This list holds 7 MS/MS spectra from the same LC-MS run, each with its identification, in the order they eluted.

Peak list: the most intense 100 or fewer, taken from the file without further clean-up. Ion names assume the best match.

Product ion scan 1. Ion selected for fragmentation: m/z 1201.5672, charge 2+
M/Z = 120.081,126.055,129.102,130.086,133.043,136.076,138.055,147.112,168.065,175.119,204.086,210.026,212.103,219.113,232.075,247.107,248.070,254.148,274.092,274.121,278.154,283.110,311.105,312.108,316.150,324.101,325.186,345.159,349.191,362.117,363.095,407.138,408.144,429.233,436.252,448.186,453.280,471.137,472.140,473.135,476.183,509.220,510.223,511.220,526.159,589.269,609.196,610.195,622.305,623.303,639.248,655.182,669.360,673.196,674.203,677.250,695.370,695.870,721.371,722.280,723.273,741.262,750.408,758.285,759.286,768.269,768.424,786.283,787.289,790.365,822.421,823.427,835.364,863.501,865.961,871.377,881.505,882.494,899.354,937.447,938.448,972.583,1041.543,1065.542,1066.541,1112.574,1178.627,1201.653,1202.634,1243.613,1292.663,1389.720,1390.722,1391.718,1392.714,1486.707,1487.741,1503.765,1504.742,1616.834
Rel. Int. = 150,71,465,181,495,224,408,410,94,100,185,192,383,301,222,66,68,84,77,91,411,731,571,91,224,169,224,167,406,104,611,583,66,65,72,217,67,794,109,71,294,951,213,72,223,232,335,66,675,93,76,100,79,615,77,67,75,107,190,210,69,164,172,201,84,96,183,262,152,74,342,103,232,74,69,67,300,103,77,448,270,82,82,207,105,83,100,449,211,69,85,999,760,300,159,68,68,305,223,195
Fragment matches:
  147.112 y1
  278.154 y2
  349.191 y3
  509.220 y4
  622.305 y5
  721.371 y6
  822.421 y7
  937.447 y8
  1065.542 y9
  1178.627 y10
  1292.663 y11
  1389.720 y12
  695.370 y12 2+
  1503.765 y13
  311.105 b2
  471.137 b3
  673.196 b5
  786.283 b6
  129.102 y1-H2O
  130.086 y1-NH3
  247.107 b2-CH4SO
  407.138 b3-CH4SO
  609.196 b5-CH4SO
  655.182 b5-H2O
  722.280 b6-CH4SO
  768.269 b6-H2O
  835.364 b7-CH4SO
  283.110 a2
  758.285 a6
  212.103 int. NP
  232.075 int. C[Carbamidomethyl]A
  248.070 int. C[Carbamidomethyl]S
  274.121 int. IC[Carbamidomethyl]
  316.150 int. SDL
  324.101 int. YC[Carbamidomethyl]
  325.186 int. LNP
  345.159 int. IC[Carbamidomethyl]A
  363.095 int. C[Carbamidomethyl]SD
  429.233 int. SDLL
  453.280 int. PNLK
  476.183 int. C[Carbamidomethyl]SDL
  526.159 int. YC[Carbamidomethyl]SD
  669.360 int. PNLKDT
  133.043 Imm-C(cam)
  136.076 Imm-Y
  312.108 b2 iso1
  408.144 b3-CH4SO iso1
  472.140 b3 iso1
  510.223 y4 iso1
  610.195 b5-CH4SO iso1
  623.303 y5 iso1
  674.203 b5 iso1
  695.870 y12 2+ iso1
  759.286 a6 iso1
  787.289 b6 iso1
  823.427 y7 iso1
  938.448 y8 iso1
  1066.541 y9 iso1
  1390.722 y12 iso1
  1391.718 y12 iso2
  1392.714 y12 iso3
Possible sequences: {"M[Oxidation]YC[Carbamidomethyl]SDLLNPNLKDTVIC[Carbamidomethyl]AMK": "very high"}
Bonds covered: 17 of 19
Neutral mass: 2401.120 Da

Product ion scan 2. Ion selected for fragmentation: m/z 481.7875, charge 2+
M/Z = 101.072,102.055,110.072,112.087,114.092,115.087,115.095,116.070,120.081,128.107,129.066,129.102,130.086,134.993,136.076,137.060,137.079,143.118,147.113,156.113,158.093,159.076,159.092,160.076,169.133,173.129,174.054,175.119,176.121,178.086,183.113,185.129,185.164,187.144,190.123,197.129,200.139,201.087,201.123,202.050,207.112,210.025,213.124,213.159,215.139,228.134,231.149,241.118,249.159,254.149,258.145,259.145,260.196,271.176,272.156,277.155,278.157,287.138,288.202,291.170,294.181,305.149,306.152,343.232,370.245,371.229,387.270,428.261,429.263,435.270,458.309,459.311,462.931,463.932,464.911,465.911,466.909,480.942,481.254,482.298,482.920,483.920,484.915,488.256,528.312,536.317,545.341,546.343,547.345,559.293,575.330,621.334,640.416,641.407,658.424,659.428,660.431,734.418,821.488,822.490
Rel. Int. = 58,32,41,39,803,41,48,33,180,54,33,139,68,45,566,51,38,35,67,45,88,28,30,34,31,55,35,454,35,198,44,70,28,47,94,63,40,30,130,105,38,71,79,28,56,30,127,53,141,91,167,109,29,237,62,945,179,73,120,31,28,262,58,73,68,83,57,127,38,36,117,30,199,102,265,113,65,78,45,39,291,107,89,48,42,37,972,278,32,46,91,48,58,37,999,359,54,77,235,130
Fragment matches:
  175.119 y1
  288.202 y2
  387.270 y3
  458.309 y4
  545.341 y5
  658.424 y6
  821.488 y7
  305.149 b2
  158.093 y1-NH3
  271.176 y2-NH3
  370.245 y3-NH3
  528.312 y5-NH3
  640.416 y6-H2O
  287.138 b2-H2O
  114.092 a1
  277.155 a2
  159.076 int. SA
  173.129 int. IS-CO
  183.113 int. IS-H2O
  185.164 int. VL-CO
  201.123 int. IS
  213.159 int. VL
  258.145 int. SAV
  371.229 int. ISAV
  112.087 Imm-R-NH3
  136.076 Imm-Y
  115.095 a1 iso1
  137.079 Imm-Y iso1
  176.121 y1 iso1
  278.157 a2 iso1
  306.152 b2 iso1
  459.311 y4 iso1
  546.343 y5 iso1
  547.345 y5 iso2
  659.428 y6 iso1
  660.431 y6 iso2
  822.490 y7 iso1
Possible sequences: {"[Acetyl]-VYISAVLR": "very high"}
Bonds covered: 7 of 7
Neutral mass: 961.560 Da

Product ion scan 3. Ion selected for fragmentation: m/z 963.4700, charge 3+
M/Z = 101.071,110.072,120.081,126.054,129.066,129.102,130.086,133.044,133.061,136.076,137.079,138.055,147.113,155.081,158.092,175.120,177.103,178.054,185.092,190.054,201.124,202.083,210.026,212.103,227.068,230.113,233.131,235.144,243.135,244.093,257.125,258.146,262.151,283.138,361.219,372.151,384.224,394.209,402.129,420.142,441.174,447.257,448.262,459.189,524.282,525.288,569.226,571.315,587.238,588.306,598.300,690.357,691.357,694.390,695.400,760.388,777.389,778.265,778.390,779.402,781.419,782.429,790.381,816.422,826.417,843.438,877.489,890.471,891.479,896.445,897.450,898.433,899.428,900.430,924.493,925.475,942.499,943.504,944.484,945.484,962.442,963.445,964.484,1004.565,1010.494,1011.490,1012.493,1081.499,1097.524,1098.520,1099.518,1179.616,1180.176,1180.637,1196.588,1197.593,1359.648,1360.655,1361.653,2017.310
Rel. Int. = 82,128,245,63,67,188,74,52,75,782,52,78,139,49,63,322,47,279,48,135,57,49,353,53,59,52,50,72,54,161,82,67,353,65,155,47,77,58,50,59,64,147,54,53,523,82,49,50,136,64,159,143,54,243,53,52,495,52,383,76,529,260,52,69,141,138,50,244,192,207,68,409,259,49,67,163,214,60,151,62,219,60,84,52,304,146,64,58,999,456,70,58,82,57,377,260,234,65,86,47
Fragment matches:
  175.120 y1
  262.151 y2
  361.219 y3
  524.282 y4
  694.390 y6
  781.419 y7
  896.445 y8
  1010.494 y9
  1097.524 y10
  1196.588 y11
  1359.648 y12
  155.081 b2
  843.438 b9
  942.499 b10
  158.092 y1-NH3
  394.209 b5-H2O
  598.300 b7-H2O
  826.417 b9-NH3
  924.493 b10-H2O
  925.475 b10-NH3
  185.092 int. PS
  202.083 int. SN
  244.093 int. DQ
  257.125 int. QQ
  258.146 int. SGL
  372.151 int. DQQ
  384.224 int. NIVG
  101.071 Imm-Q
  120.081 Imm-F
  136.076 Imm-Y
  137.079 Imm-Y iso1
  525.288 y4 iso1
  695.400 y6 iso1
  782.429 y7 iso1
  897.450 y8 iso1
  943.504 b10 iso1
  1011.490 y9 iso1
  1012.493 y9 iso2
  1098.520 y10 iso1
  1099.518 y10 iso2
  1197.593 y11 iso1
  1360.655 y12 iso1
  1361.653 y12 iso2
Possible sequences: {"GPSGLGFNIVGGTDQQYVSNDSGIYVSR with an M+1 precursor": "high"}
Bonds covered: 14 of 27
Neutral mass: 2887.388 Da (M+1 peak)

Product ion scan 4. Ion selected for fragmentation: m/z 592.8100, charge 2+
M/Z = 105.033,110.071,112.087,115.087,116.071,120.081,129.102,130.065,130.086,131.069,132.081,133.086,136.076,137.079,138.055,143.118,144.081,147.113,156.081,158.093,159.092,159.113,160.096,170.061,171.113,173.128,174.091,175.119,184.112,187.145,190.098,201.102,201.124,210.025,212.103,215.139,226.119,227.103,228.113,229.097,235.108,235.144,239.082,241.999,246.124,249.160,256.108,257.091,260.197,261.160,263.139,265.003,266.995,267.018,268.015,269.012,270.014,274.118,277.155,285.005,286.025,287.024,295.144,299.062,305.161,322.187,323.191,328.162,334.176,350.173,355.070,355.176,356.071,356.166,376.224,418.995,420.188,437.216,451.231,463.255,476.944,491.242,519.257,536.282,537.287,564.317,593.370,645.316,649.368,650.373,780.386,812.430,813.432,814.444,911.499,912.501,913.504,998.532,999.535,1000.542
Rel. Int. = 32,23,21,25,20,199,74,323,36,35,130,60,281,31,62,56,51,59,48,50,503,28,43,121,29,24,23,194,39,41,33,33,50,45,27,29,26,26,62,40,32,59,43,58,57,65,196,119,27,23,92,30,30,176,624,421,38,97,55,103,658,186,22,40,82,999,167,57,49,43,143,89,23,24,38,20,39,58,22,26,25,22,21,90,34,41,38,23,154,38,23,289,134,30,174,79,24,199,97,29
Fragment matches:
  175.119 y1
  322.187 y2
  437.216 y3
  536.282 y4
  649.368 y5
  812.430 y6
  911.499 y7
  998.532 y8
  274.118 b2
  158.093 y1-NH3
  305.161 y2-NH3
  420.188 y3-NH3
  519.257 y4-NH3
  256.108 b2-H2O
  355.176 b3-H2O
  246.124 a2
  235.144 int. VY-CO
  249.160 int. YL-CO
  263.139 int. VY
  277.155 int. YL
  350.173 int. SVY
  376.224 int. VYL
  463.255 int. SVYL
  112.087 Imm-R-NH3
  120.081 Imm-F
  136.076 Imm-Y
  159.092 Imm-W
  137.079 Imm-Y iso1
  160.096 Imm-W iso1
  323.191 y2 iso1
  537.287 y4 iso1
  650.373 y5 iso1
  813.432 y6 iso1
  912.501 y7 iso1
  913.504 y7 iso2
  999.535 y8 iso1
  1000.542 y8 iso2
Possible sequences: {"WSVYLVN[Deamidated]FR": "very high"}
Bonds covered: 8 of 8
Neutral mass: 1183.605 Da

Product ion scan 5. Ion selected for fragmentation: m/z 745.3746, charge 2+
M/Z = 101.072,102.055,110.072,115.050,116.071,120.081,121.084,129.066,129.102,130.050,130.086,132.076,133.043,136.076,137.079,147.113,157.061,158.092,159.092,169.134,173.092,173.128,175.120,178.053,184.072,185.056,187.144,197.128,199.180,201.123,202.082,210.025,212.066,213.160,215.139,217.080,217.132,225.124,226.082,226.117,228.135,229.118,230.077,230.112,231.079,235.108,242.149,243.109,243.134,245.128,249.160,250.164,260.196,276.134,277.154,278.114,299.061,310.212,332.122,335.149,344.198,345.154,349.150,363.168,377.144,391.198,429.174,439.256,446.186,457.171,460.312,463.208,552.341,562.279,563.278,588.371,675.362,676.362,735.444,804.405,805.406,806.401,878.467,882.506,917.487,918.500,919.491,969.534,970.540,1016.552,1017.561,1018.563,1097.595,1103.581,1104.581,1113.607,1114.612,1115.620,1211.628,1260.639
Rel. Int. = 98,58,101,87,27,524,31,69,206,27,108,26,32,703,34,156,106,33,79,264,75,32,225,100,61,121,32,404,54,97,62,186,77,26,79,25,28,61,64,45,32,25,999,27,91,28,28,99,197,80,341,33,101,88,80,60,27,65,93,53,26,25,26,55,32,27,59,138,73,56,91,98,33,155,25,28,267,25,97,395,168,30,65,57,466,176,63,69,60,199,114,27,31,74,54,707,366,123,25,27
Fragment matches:
  175.120 y1
  335.149 y2
  463.208 y3
  562.279 y4
  675.362 y5
  804.405 y6
  917.487 y7
  1016.552 y8
  1113.607 y9
  230.077 b2
  377.144 b3
  158.092 y1-NH3
  446.186 y3-NH3
  212.066 b2-H2O
  457.171 b4-NH3
  202.082 a2
  349.150 a3
  169.134 int. PV-CO
  197.128 int. PV
  213.160 int. VI
  215.139 int. IE-CO
  217.132 int. FP-CO
  225.124 int. IE-H2O
  228.135 int. VQ
  243.134 int. IE
  245.128 int. FP
  310.212 int. PVI
  344.198 int. FPV
  439.256 int. PVIE
  552.341 int. PVIEI
  101.072 Imm-Q
  102.055 Imm-E
  120.081 Imm-F
  133.043 Imm-C(cam)
  121.084 Imm-F iso1
  231.079 b2 iso1
  563.278 y4 iso1
  676.362 y5 iso1
  805.406 y6 iso1
  1017.561 y8 iso1
  1018.563 y8 iso2
  1114.612 y9 iso1
  1115.620 y9 iso2
Possible sequences: {"NN[Deamidated]FPVIEIVQC[Carbamidomethyl]R": "high"}
Bonds covered: 10 of 11
Neutral mass: 1488.735 Da

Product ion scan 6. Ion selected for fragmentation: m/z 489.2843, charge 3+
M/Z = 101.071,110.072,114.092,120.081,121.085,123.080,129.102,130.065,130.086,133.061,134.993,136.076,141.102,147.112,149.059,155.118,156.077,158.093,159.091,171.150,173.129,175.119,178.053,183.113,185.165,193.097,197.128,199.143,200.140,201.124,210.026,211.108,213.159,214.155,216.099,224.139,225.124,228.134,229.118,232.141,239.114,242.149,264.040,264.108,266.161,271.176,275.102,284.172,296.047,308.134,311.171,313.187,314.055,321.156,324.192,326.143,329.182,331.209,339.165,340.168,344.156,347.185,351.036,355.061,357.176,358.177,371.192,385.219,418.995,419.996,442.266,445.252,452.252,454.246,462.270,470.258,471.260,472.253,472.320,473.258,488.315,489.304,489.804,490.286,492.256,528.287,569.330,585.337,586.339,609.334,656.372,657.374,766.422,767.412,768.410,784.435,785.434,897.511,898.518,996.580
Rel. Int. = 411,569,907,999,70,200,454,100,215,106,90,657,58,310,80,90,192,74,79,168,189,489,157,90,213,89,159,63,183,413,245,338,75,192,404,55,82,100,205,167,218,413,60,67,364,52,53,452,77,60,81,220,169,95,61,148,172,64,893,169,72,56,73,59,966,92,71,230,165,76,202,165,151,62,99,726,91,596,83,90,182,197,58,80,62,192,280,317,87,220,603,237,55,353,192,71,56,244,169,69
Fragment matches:
  147.112 y1
  284.172 y2
  385.219 y3
  472.253 y4
  585.337 y5
  656.372 y6
  784.435 y7
  897.511 y8
  996.580 y9
  229.118 b2
  357.176 b3
  470.258 b4
  569.330 b5
  129.102 y1-H2O
  130.086 y1-NH3
  266.161 y2-H2O
  454.246 y4-H2O
  766.422 y7-H2O
  767.412 y7-NH3
  211.108 b2-H2O
  339.165 b3-H2O
  452.252 b4-H2O
  114.092 a1
  201.124 a2
  329.182 a3
  442.266 a4
  185.165 int. LV-CO
  213.159 int. LV
  214.155 int. QL-CO
  216.099 int. SQ
  239.114 int. TH
  242.149 int. QL
  308.134 int. STH-H2O
  313.187 int. LQA
  326.143 int. STH
  101.071 Imm-Q
  110.072 Imm-H
  340.168 b3-H2O iso1
  358.177 b3 iso1
  471.260 b4 iso1
  473.258 y4 iso1
  586.339 y5 iso1
  657.374 y6 iso1
  768.410 y7-NH3 iso1
  785.434 y7 iso1
  898.518 y8 iso1
Possible sequences: {"[Acetyl]-VSQLVLQAISTHK": "very high"}
Bonds covered: 11 of 12
Neutral mass: 1464.831 Da

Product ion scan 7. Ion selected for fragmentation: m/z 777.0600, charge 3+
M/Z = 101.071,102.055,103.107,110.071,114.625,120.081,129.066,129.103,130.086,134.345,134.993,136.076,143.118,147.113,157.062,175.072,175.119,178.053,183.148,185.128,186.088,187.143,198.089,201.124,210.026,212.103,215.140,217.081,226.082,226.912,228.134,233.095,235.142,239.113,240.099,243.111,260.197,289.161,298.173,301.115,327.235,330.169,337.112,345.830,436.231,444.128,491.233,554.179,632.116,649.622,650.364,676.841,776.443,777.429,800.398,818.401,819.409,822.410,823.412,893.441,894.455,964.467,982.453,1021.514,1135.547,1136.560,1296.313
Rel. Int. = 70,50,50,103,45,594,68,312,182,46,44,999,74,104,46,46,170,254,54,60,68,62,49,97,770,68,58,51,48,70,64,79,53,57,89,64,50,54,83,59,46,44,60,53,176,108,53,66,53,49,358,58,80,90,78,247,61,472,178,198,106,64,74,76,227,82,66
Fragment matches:
  175.119 y1
  289.161 y2
  436.231 y3
  650.364 y5
  822.410 y7
  893.441 y8
  1021.514 y9
  1135.547 y10
  818.401 b7
  239.113 b2-H2O
  240.099 b2-NH3
  800.398 b7-H2O
  101.071 a1
  129.066 int. AG
  187.143 int. TI-CO
  215.140 int. TI
  217.081 int. DT
  228.134 int. IN
  120.081 Imm-F
  136.076 Imm-Y
  819.409 b7 iso1
  823.412 y7 iso1
  1136.560 y10 iso1
Possible sequences: {"QQLDYGIYVINQAGDTIFNR with an M+1 precursor": "high"}
Bonds covered: 9 of 19
Neutral mass: 2328.158 Da (M+1 peak)

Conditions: Organism: Homo sapiens. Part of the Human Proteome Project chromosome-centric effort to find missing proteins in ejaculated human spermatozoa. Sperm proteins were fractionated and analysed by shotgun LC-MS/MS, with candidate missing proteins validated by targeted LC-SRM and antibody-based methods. Recorded for this sample: material: ejaculated spermatozoa. Proteins were subjected to digestion with trypsin. Fragmentation method: HCD.